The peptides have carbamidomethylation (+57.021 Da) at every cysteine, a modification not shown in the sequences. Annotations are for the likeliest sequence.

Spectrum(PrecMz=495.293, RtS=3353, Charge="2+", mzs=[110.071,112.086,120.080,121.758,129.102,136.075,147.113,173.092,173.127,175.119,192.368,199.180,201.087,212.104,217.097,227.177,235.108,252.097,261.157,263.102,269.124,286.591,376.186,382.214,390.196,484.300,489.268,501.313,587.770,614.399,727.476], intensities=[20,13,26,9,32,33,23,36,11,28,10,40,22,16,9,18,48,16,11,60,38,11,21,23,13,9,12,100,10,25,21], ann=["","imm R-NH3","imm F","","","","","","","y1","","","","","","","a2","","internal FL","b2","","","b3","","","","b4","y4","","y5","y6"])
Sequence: N[Deamidated]FLIPTKR
Conf.: 0.95
Elemental formula: C46H76N12O12; Cleavages seen: 4 of 7; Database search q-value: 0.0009; Residues the ladder does not order: N1-F2, P5-K7

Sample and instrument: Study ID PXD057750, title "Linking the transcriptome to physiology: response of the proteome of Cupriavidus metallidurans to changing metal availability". Sample source (organism): Cupriavidus metallidurans CH34. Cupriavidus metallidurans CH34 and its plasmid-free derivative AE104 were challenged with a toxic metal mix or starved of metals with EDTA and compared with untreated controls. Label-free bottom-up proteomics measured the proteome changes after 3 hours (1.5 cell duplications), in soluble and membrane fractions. The sample: medium: Tris-buffered mineral salt medium with sodium gluconate. Peptides were produced with trypsin as the protease. The mass spectrometer used was Orbitrap Exploris 480, with HCD as the fragmentation method.